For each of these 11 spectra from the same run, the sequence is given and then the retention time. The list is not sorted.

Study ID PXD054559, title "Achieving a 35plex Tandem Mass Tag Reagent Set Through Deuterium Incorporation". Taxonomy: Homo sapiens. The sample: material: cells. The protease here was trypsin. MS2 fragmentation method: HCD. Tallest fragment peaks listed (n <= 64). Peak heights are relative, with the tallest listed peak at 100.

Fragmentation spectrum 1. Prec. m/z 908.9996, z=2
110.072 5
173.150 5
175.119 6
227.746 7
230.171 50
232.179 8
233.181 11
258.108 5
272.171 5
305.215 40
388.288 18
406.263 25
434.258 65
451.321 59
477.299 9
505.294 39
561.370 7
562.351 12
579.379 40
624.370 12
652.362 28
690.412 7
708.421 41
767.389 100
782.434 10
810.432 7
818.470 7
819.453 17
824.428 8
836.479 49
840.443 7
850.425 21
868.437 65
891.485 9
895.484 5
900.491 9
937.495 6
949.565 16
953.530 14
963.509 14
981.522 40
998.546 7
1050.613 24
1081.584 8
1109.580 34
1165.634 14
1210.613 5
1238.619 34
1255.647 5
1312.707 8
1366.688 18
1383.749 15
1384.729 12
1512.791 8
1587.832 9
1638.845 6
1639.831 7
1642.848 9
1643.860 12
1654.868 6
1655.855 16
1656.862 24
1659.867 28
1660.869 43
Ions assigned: 767.389 = b4+ | 434.258 = b1+ | 868.437 = b5+ | 451.321 = y1+ | 836.479 = y4+ | 708.421 = y3+ | 981.522 = b6+ | 305.215 = whole tag | 579.379 = y2+ | 505.294 = b2+ | 1238.619 = b8+ | 1109.580 = b7+ | 652.362 = b3+ | 406.263 = a1+ | 1050.613 = y6+ | 850.425 = b5-H2O+ | 1366.688 = b9+ | 819.453 = y4-NH3+ | 949.565 = y5+ | 1383.749 = y9+ | 1165.634 = y7+ | 953.530 = a6+ | 963.509 = b6-H2O+ | 624.370 = a3+ | 562.351 = y2-NH3+ | 477.299 = a2+ | 900.491 = precursor-NH3++ | 1081.584 = a7+ | 1312.707 = y8+ | 690.412 = y3-H2O+ | 818.470 = y4-H2O+ | 840.443 = a5+ | 561.370 = y2-H2O+ | 258.108 = QE internal
Proposed sequence: [TMTpro]-EAFDTIQEQK[TMTpro], 99%
Recorded at 42.6 min

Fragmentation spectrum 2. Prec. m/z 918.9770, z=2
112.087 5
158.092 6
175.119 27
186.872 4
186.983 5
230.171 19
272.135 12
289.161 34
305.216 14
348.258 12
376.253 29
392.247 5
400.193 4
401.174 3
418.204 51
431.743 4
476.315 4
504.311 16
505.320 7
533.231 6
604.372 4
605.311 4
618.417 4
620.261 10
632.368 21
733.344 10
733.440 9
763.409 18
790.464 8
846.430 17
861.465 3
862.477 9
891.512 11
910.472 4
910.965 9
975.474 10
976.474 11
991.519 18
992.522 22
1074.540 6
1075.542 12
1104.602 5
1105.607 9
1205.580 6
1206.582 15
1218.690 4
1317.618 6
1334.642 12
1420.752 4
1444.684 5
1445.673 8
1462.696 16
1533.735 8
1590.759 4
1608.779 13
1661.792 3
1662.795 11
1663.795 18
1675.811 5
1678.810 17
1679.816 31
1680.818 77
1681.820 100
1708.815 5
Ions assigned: 418.204 = y3+ | 289.161 = y2+ | 376.253 = b1+ | 175.119 = y1+ | 992.522 = b6+ iso1 | 632.368 = b3+ | 763.409 = b4+ | 991.519 = b6+ | 846.430 = y7+ | 504.311 = b2+ | 305.216 = whole tag | 272.135 = y2-NH3+ | 348.258 = a1+ | 976.474 = y8+ iso1 | 620.261 = y5+ | 975.474 = y8+ | 733.344 = y6+ | 862.477 = b5+ | 1074.540 = y9+ | 533.231 = y4+ | 158.092 = y1-NH3+ | 1205.580 = y10+ | 112.087 = imm(R-NH3) | 1444.684 = y12-NH3+ | 1104.602 = b7+ | 400.193 = y3-H2O+ | 604.372 = a3+ | 476.315 = a2+ | 401.174 = y3-NH3+
Proposed sequence: [TMTpro]-AQQMVEILSDENR, 99%
Recorded at 61.6 min

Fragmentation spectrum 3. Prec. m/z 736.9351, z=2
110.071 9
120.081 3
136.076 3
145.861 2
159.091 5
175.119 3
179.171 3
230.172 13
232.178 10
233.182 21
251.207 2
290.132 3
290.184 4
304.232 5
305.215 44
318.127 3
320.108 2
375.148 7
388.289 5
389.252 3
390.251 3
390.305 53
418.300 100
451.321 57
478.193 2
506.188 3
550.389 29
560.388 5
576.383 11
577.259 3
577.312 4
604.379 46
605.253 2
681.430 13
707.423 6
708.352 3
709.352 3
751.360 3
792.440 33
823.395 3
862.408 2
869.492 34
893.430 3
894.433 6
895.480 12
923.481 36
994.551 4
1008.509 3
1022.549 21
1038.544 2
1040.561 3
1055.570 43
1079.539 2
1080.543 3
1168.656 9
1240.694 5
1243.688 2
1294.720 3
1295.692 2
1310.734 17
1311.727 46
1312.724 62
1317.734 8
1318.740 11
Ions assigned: 418.300 = b1+ | 451.321 = y1+ | 390.305 = a1+ | 604.379 = b2+ | 305.215 = whole tag | 1055.570 = y6+ | 923.481 = b5+ | 869.492 = y5+ | 792.440 = b4+ | 550.389 = y2+ | 1022.549 = b6+ | 681.430 = y3+ | 576.383 = a2+ | 375.148 = WMG internal | 707.423 = a3+ | 159.091 = imm(W) | 994.551 = a6+ | 318.127 = WM internal | 506.188 = WMGM internal | 290.132 = WM-CO internal | 320.108 = MGM internal | 1038.544 = y6-NH3+
Proposed sequence: [TMTpro]-IWMGMVK[TMTpro], 95%
Recorded at 78.0 min

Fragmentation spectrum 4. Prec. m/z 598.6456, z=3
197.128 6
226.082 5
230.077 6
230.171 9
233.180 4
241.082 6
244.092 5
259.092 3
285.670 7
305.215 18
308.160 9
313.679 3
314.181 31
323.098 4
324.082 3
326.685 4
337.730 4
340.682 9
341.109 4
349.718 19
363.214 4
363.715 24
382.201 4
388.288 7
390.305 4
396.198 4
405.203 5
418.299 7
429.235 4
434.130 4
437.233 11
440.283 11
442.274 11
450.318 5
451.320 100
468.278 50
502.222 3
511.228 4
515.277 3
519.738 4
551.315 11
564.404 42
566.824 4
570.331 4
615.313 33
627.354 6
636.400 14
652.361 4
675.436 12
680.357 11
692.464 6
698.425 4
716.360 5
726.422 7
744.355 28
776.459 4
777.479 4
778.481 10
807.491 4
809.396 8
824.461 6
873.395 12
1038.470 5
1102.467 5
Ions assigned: 451.320 = y1+ | 468.278 = b1+ | 564.404 = y2+ | 615.313 = b2+ | 744.355 = b3+ | 305.215 = whole tag | 675.436 = y3-NH3+ | 873.395 = b4+ | 551.315 = b2-CH4SO+ | 680.357 = b3-CH4SO+ | 440.283 = a1+ | 809.396 = b4-CH4SO+ | 230.077 = ND internal | 241.082 = EE-H2O internal | 692.464 = y3+ | 244.092 = EN internal | 716.360 = a3+ | 1102.467 = b6+ | 226.082 = EN-H2O internal | 1038.470 = b6-CH4SO+ | 807.491 = y4+ | 259.092 = EE internal
Proposed sequence: [TMTpro]-YM[Oxidation]EENDQLK[TMTpro], 99%
Recorded at 24.8 min

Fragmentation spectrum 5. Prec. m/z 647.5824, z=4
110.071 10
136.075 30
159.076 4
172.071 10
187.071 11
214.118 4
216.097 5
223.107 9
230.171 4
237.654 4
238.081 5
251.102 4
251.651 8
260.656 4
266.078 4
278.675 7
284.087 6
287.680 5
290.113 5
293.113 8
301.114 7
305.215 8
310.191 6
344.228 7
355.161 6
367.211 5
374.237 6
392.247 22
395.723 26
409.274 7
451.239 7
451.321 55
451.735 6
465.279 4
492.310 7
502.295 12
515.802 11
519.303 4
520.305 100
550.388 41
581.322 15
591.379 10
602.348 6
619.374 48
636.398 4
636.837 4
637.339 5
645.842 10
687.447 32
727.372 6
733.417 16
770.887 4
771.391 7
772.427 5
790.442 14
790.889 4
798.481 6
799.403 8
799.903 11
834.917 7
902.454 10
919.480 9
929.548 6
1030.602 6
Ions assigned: 520.305 = b2+ | 451.321 = y1+ | 619.374 = b3+ | 550.388 = y2+ | 687.447 = y3+ | 136.075 = imm(Y) | 392.247 = b1+ | 733.417 = b4+ | 581.322 = y7++ | 790.442 = b5+ | 502.295 = b2-H2O+ | 187.071 = GE internal | 515.802 = y6++ | 799.903 = y11++ iso1 | 645.842 = y8++ | 110.071 = imm(H) | 591.379 = a3+ | 172.071 = NG internal | 902.454 = b6-NH3+ | 919.480 = b6+ | 223.107 = SY-CO internal | 799.403 = y11++ | 293.113 = YE internal | 305.215 = whole tag | 301.114 = NGE internal | 492.310 = a2+ | 834.917 = y12++ | 771.391 = y10++ iso1 | 344.228 = y3++ | 798.481 = y4-NH3+ | 929.548 = y5+ | 602.348 = b3-NH3+ | 1030.602 = y6+ | 727.372 = y9++ | 637.339 = y8-H2O++ iso1 | 772.427 = b5-H2O+ | 216.097 = TN internal | 214.118 = VN internal | 636.837 = y8-H2O++ | 790.889 = y11-NH3++ | 159.076 = GE-CO internal | 251.102 = SY internal | 770.887 = y10++ | 465.279 = y5++
Proposed sequence: [TMTpro]-SQVNGEAGSYEMTNQHVK[TMTpro], 99%
Recorded at 24.3 min

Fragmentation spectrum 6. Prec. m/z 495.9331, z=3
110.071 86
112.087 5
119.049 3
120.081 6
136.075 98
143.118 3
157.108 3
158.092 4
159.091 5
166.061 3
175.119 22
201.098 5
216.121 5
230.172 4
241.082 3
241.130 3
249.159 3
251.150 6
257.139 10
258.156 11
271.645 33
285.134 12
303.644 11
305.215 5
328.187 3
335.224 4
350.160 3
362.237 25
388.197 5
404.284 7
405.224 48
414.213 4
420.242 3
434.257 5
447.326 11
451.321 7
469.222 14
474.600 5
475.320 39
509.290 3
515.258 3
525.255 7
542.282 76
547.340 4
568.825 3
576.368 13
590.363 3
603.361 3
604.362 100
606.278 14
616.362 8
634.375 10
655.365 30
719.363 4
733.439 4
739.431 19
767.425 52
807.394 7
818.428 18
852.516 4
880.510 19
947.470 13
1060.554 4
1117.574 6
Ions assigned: 604.362 = b3+ | 136.075 = imm(Y) | 110.071 = imm(H) | 542.282 = y4-CH4SO+ | 767.425 = b4+ | 405.224 = y3-CH4SO+ | 475.320 = b2+ | 271.645 = y4-CH4SO++ | 655.365 = y5-CH4SO+ | 362.237 = b1+ | 175.119 = y1+ | 880.510 = b5+ | 739.431 = a4+ | 818.428 = y6-CH4SO+ | 469.222 = y3+ | 606.278 = y4+ | 576.368 = a3+ | 947.470 = y7-CH4SO+ | 285.134 = HF internal | 258.156 = y2-CH4SO+ | 303.644 = y4++ | 447.326 = a2+ | 257.139 = HF-CO internal | 251.150 = LH internal | 120.081 = imm(F) | 305.215 = whole tag | 474.600 = precursor-CH4SO+++ | 112.087 = imm(R-NH3) | 852.516 = a5+ | 719.363 = y5+ | 158.092 = y1-NH3+ | 414.213 = YLH internal | 1060.554 = y8-CH4SO+ | 509.290 = b6++ | 157.108 = y1-H2O+
Proposed sequence: [TMTpro]-GLEYLHFM[Oxidation]R, 99%
Recorded at 47.5 min

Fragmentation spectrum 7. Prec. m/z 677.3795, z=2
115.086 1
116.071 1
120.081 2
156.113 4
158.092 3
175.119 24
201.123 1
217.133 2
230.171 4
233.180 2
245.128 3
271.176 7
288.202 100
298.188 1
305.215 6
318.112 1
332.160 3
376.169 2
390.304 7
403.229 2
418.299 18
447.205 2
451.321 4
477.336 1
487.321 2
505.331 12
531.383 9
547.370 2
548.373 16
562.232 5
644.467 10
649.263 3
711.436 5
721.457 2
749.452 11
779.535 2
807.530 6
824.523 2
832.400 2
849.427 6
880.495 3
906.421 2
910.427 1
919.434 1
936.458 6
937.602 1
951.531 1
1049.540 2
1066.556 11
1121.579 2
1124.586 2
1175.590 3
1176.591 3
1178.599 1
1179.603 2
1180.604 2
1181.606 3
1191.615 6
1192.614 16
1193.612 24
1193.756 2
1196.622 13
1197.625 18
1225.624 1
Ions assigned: 288.202 = y2+ | 175.119 = y1+ | 418.299 = b1+ | 505.331 = b2+ | 1066.556 = b7+ | 749.452 = b4+ | 390.304 = a1+ | 271.176 = y2-NH3+ | 305.215 = whole tag | 936.458 = y8+ | 849.427 = y7+ | 562.232 = PFMAD internal | 158.092 = y1-NH3+ | 332.160 = SPF internal | 245.128 = PF internal | 880.495 = b5+ | 721.457 = a4+ | 376.169 = PFM internal | 487.321 = b2-H2O+ | 217.133 = PF-CO internal | 403.229 = y3+ | 447.205 = PFMA internal | 120.081 = imm(F) | 832.400 = y7-NH3+ | 951.531 = b6+ | 477.336 = a2+ | 318.112 = MAD internal | 919.434 = y8-NH3+
Proposed sequence: [TMTpro]-LSPFMADIR, 99%
Recorded at 68.1 min

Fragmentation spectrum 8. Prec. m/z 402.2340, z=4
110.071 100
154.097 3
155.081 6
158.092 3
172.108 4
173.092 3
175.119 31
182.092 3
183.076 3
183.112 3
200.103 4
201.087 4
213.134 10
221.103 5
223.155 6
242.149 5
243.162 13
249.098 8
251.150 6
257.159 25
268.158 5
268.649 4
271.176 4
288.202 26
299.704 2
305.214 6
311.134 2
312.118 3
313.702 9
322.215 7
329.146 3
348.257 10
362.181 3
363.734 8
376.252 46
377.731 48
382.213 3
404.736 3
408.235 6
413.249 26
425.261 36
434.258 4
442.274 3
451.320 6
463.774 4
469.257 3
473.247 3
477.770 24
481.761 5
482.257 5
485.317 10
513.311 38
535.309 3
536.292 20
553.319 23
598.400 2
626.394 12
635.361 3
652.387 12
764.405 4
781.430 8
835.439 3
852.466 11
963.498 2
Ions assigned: 110.071 = imm(H) | 377.731 = b4++ | 376.252 = b1+ | 513.311 = b2+ | 425.261 = y3+ | 175.119 = y1+ | 413.249 = b5++ | 288.202 = y2+ | 257.159 = b2++ | 477.770 = b6++ | 553.319 = y4+ | 536.292 = y4-NH3+ | 652.387 = y5+ | 626.394 = b3+ | 852.466 = y7+ | 213.134 = y3++ | 348.257 = a1+ | 485.317 = a2+ | 313.702 = b3++ | 781.430 = y6+ | 305.214 = whole tag | 251.150 = HL internal | 223.155 = HL-CO internal | 408.235 = y3-NH3+ | 242.149 = LQ internal | 482.257 = y8-NH3++ | 481.761 = y8-H2O++ | 268.649 = y4-NH3++ | 271.176 = y2-NH3+ | 201.087 = AE internal | 200.103 = QA internal | 764.405 = y6-NH3+ | 172.108 = QA-CO internal | 183.076 = AE-H2O internal | 173.092 = AE-CO internal | 835.439 = y7-NH3+ | 469.257 = b6-NH3++ | 635.361 = y5-NH3+ | 329.146 = QAE internal | 535.309 = y4-H2O+ | 158.092 = y1-NH3+ | 382.213 = y6-H2O++ | 404.736 = b5-NH3++ | 598.400 = a3+ | 963.498 = y8-NH3+ | 311.134 = QAE-H2O internal
Proposed sequence: [TMTpro]-AHLQAEVQHLR, 99%
Recorded at 17.6 min

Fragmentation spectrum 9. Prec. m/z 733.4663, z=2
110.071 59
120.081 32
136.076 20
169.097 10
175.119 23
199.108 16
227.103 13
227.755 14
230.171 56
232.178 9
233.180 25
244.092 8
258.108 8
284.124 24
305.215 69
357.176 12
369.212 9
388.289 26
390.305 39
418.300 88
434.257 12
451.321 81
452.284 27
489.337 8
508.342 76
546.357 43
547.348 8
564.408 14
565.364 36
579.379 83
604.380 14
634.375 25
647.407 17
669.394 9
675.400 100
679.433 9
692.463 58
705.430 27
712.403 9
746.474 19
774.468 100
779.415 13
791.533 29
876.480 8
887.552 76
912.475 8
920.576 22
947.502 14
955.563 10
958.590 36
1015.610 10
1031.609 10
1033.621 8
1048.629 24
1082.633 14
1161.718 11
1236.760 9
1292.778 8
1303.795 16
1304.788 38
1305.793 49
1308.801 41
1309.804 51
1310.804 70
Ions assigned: 774.468 = b4+ | 675.400 = b3+ | 418.300 = b1+ | 579.379 = y3+ | 451.321 = y1+ | 887.552 = b5+ | 508.342 = y2+ | 305.215 = whole tag | 692.463 = y4+ | 546.357 = b2+ | 390.305 = a1+ | 958.590 = b6+ | 791.533 = y5+ | 1048.629 = y7+ | 920.576 = y6+ | 746.474 = a4+ | 647.407 = a3+ | 357.176 = QEV internal | 1015.610 = b7+ | 1031.609 = y7-NH3+ | 258.108 = QE internal
Proposed sequence: [TMTpro]-LQEVIAGK[TMTpro], 99%
Recorded at 55.1 min

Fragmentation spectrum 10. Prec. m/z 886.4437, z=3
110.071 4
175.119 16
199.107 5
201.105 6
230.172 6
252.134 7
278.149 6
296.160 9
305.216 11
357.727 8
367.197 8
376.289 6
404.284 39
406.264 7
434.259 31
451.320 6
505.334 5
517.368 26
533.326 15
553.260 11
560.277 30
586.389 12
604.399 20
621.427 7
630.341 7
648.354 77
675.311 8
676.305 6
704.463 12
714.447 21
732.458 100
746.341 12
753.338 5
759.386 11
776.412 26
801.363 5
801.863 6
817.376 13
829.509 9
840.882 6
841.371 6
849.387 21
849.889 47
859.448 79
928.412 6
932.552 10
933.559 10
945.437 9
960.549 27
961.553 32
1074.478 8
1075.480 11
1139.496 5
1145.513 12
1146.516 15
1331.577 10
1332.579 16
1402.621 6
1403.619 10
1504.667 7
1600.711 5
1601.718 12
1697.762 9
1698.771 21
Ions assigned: 732.458 = b4+ | 404.284 = b1+ | 961.553 = b6+ iso1 | 560.277 = y4+ | 960.549 = b6+ | 517.368 = b2+ | 849.387 = y16++ | 714.447 = b4-H2O+ | 604.399 = b3+ | 175.119 = y1+ | 1146.516 = y10+ iso1 | 817.376 = y7+ | 1145.513 = y10+ | 704.463 = a4+ | 586.389 = b3-H2O+ | 746.341 = y6+ | 305.216 = whole tag | 553.260 = PPTAGE internal | 933.559 = a6+ iso1 | 1331.577 = y12+ | 932.552 = a6+ | 296.160 = PPT internal | 945.437 = y8+ | 1697.762 = y16+ | 829.509 = b5+ | 367.197 = PPTA internal | 1074.478 = y9+ | 675.311 = y5+ | 840.882 = y16-NH3++ | 376.289 = a1+ | 928.412 = y8-NH3+ | 278.149 = PPT-H2O internal | 1402.621 = y13+ | 1600.711 = y15+ | 199.107 = PT internal
Proposed sequence: [TMTpro]-VLSQPMPPTAGEAEQAADQQER, 99%
Recorded at 48.0 min

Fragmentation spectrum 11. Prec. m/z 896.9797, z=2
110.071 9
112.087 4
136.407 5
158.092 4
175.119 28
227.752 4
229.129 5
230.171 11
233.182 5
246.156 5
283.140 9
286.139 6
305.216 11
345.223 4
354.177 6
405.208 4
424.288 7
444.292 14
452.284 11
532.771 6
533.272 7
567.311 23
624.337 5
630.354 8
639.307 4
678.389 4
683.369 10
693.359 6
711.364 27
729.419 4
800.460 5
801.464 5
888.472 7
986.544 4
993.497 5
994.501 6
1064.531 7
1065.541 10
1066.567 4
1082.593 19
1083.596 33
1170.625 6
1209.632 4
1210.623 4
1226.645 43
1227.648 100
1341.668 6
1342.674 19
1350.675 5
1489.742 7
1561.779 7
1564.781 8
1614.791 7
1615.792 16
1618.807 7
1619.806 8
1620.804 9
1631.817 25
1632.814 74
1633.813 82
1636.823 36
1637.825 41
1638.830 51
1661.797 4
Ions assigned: 1226.645 = y13+ | 175.119 = y1+ | 711.364 = b4+ | 567.311 = b2+ | 1082.593 = y11+ | 444.292 = y4+ | 305.216 = whole tag | 452.284 = b1+ | 683.369 = a4+ | 283.140 = PGQ internal | 630.354 = y6+ | 888.472 = precursor-NH3++ | 424.288 = a1+ | 1064.531 = b8+ | 1341.668 = y14+ | 994.501 = b7+ iso1 | 354.177 = PGQA internal | 693.359 = b4-H2O+ | 286.139 = VGE internal | 993.497 = b7+ | 246.156 = y2+ | 229.129 = y2-NH3+ | 800.460 = y8+ | 624.337 = b3+ | 729.419 = y7+ | 112.087 = imm(R-NH3) | 345.223 = y3+ | 158.092 = y1-NH3+ | 1209.632 = y13-NH3+
Proposed sequence: [TMTpro]-FDGSPGQAVGEVVAR, 99%
Recorded at 50.9 min